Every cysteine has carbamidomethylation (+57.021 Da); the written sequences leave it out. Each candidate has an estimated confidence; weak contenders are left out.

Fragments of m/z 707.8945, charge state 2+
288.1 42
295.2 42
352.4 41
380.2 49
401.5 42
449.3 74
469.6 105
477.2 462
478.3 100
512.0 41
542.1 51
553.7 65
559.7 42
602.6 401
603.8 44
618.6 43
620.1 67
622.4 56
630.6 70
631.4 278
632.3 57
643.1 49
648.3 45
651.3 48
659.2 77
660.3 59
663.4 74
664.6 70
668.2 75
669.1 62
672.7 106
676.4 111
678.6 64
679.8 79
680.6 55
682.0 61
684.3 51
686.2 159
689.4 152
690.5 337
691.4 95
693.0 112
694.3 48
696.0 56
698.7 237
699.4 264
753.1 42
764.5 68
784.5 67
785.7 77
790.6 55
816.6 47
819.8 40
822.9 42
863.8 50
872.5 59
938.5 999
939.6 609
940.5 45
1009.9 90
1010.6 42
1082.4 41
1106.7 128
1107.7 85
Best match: PGGPPAPGPGQLTLR
Confidence: 99%
Modified residues: none; Molecular formula: C63H103N19O18; Precursor error: +1.1 ppm; Intensity explained: 50%; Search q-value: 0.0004; Protein's organism: Canis lupus; Neutral mass: 1413.774 Da; Order not shown by the fragments: P1-G3, P5-A6, P7-G8, P9-T13, L14-R15
Interpreted peaks: y9 = 938.5, y9 M+1 = 939.6, b6 = 477.2, y12^2 = 602.6, b8 = 631.4, parent-H2O^2 = 698.7, y11 = 1106.7, y9^2 = 469.6, b6 M+1 = 478.3, y11 M+1 = 1107.7, a6 = 449.3, y7 = 784.5, b8 M+1 = 632.3, y2 = 288.1

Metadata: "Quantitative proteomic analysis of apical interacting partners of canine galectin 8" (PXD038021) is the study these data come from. The sample material stems from Canis lupus familiaris. Sample conditions: treatment: GST-galectin 8 pull-down; extract: apical biotinylation and two-step affinity purification. Protein digestion was performed with trypsin. Fragment spectra were generated by CID and measured on LTQ Orbitrap Elite. Fragments were measured at unit resolution, so match them within 0.5 m/z.